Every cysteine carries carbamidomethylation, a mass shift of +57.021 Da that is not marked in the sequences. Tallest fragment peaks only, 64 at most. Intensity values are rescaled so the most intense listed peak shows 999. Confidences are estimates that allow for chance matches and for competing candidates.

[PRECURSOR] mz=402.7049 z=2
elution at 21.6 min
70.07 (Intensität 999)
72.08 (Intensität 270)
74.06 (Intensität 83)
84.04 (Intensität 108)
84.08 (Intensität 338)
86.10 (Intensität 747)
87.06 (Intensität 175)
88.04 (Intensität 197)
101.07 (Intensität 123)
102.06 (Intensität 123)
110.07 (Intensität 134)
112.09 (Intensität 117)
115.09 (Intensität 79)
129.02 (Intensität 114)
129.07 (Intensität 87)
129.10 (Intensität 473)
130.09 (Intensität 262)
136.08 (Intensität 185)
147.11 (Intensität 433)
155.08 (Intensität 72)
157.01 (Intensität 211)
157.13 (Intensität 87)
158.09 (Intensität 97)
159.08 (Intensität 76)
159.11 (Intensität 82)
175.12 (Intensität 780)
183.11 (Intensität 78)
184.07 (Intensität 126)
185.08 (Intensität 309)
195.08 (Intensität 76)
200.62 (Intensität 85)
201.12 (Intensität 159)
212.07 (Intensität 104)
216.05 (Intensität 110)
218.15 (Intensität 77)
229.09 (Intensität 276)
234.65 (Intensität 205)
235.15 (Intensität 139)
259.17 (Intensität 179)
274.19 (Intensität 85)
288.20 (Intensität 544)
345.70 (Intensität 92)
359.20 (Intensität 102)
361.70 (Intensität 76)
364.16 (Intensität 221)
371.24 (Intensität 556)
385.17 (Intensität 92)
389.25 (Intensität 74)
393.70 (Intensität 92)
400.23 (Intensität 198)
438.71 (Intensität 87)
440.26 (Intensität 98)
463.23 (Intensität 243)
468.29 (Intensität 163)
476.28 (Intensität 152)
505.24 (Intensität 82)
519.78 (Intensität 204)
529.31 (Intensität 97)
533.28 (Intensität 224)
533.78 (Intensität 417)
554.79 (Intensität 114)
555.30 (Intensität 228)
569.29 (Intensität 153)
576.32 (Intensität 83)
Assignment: NNIVGCK
Conf.: good
PTMs: only the fixed ones
Molecular formula: C32H57N11O11S
Calculated mass: 803.3960 Da
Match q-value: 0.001
Protein: Eukaryotic translation initiation factor 3 subunit F (EIF3f, D8LDJ7)
Protein positions: 168-174
Neutral mass: 803.395 Da
Stretches of unproven order: G5-C6
Interpreted peaks: {"Imm-V": 72.08, "Imm-K-NH3": 84.08, "Imm-L/I": 86.10, "a1": 87.06, "y1-H2O": 129.10, "y1-NH3": 130.09, "y1": 147.11, "b2-NH3": 212.07, "b2": 229.09, "y3": 364.16, "prec-H2O^2+": 393.70, "y4": 463.23, "y5": 576.32}

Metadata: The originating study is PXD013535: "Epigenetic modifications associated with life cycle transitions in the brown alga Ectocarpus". organism=Ectocarpus siliculosus. Experimental condition: strain: Ec32; material: histones from isolated nuclei; extract: acid-extracted histones, SDS-PAGE gel band, protease digest. Digestion protease: trypsin. Mass spectrometer Q Exactive HF-X, fragmentation HCD.